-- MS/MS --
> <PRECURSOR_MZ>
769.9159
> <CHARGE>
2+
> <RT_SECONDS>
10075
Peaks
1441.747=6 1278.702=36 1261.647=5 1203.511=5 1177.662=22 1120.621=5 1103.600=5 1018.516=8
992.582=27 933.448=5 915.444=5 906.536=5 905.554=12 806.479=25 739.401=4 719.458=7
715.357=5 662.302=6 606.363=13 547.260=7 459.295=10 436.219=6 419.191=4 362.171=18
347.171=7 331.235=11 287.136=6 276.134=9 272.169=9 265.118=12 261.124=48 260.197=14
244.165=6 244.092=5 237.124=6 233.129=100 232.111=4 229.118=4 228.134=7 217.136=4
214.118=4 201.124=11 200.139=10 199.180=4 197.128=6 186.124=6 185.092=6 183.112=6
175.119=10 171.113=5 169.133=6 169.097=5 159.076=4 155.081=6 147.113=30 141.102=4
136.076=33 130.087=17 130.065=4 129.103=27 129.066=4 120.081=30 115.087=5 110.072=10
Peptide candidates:
1. PYTGQSVSLFQALK (very high, 99%)
PTMs: none; Formula: C71H111N17O21; Bonds covered: 13 of 13; Precursor neutral mass: 1537.817 Da; Order not shown by the fragments: none
Marked peaks:
147.113 y1
260.197 y2
331.235 y3
459.295 y4
606.363 y5
719.458 y6
806.479 y7
905.554 y8
992.582 y9
1120.621 y10
1177.662 y11
1278.702 y12
1441.747 y13
261.124 b2
362.171 b3
419.191 b4
547.260 b5
129.103 y1-H2O
130.087 y1-NH3
1103.600 y10-NH3
915.444 b9-H2O
233.129 a2
159.076 int. TG
183.112 int. SL-H2O
201.124 int. SL
237.124 int. YT-CO
265.118 int. YT
276.134 int. FQ
287.136 int. TGQ
347.171 int. FQA
120.081 imm. F
136.076 imm. Y

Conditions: Sampled organism(s): Homo sapiens. Conditions of this sample: material: cell line; strain: JHOS2. Fragmentation mode: HCD.